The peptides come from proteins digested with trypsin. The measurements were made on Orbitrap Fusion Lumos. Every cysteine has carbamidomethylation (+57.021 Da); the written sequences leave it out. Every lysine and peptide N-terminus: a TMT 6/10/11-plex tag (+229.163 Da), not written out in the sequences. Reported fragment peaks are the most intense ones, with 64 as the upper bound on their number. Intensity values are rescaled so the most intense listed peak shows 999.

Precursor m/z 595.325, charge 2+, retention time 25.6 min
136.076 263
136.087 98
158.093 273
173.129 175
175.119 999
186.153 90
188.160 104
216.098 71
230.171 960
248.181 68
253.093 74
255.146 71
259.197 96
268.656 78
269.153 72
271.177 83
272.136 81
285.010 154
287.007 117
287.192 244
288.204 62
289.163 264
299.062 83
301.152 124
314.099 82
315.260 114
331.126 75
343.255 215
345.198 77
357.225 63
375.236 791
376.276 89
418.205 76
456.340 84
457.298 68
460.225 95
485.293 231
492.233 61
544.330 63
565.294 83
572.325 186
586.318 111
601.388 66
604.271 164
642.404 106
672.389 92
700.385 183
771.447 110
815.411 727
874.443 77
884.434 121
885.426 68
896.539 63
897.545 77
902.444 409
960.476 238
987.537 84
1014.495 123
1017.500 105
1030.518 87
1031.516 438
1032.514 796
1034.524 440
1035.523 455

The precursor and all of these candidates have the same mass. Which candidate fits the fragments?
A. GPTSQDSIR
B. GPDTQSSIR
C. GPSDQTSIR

Result: A, GPTSQDSIR.

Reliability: secure
Peak identities: 175.119: y1 | 288.204: y2 | 375.236: y3 | 287.192: b1 | 485.293: b3 | 572.325: b4 | 700.385: b5 | 815.411: b6 | 902.444: b7 | 158.093: y1-NH3 | 271.177: y2-NH3 | 357.225: y3-H2O | 301.152: y5-NH3 2+ | 884.434: b7-H2O | 259.197: a1 | 457.298: a3 | 544.330: a4 | 672.389: a5 | 874.443: a7 | 586.318: precursor-H2O 2+ | 331.126: int(SQD) | 230.171: whole tag